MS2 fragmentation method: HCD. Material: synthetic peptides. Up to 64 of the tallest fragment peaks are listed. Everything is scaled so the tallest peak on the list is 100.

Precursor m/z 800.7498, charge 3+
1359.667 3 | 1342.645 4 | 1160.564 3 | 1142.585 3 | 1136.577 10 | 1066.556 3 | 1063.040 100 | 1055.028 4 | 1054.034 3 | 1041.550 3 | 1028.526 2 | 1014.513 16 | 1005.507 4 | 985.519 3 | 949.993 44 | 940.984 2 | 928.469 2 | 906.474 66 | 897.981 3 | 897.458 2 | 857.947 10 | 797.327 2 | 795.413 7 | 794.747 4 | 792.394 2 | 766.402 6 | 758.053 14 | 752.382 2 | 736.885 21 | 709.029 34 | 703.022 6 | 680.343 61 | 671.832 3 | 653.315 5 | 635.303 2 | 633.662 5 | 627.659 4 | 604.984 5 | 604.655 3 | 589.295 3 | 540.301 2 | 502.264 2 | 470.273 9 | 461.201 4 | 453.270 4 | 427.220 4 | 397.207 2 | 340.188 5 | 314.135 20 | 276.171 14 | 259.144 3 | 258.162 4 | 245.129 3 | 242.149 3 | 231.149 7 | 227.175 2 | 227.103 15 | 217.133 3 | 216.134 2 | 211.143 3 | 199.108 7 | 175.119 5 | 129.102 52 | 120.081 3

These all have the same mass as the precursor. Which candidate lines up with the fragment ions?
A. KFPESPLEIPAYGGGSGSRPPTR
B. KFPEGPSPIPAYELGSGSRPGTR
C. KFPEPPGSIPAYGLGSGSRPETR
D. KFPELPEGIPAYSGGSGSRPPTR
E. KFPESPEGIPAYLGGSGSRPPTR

Answer: A
Matching b and y ions: 17 for A, 8 for B, 7 for C, 8 for D and 11 for E.

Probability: 0.99
Fragment assignments:
* 175.12 = y1
* 470.27 = y4
* 1028.53 = y11
* 1359.67 = y14
* 680.34 = y14^2
* 736.89 = y15^2
* 857.95 = y17^2
* 906.47 = y18^2
* 949.99 = y19^2
* 709.03 = y21^3
* 1136.58 = y22^2
* 758.05 = y22^3
* 276.17 = b2
* 502.26 = b4
* 589.30 = b5
* 928.47 = b8
* 1041.55 = b9
* 1014.51 = b20^2
* 1063.04 = b21^2
* 897.46 = y9-NH3
* 1342.65 = y14-NH3
* 671.83 = y14-NH3^2
* 792.39 = y16-H2O^2
* 940.98 = y19-H2O^2
* 258.16 = b2-H2O
* 259.14 = b2-NH3
* 1005.51 = b20-H2O^2
* 1054.03 = b21-H2O^2
* 794.75 = parent-H2O^3
* 199.11 = int. PT
* 211.14 = int. PL
* 217.13 = int. FP-CO
* 227.10 = int. PE
* 245.13 = int. FP
* 314.14 = int. PES
* 340.19 = int. PLE
* 427.22 = int. ESPL
* 453.27 = int. PLEI
* 461.20 = int. FPES
* 653.32 = int. PESPLE
* 120.08 = immonium F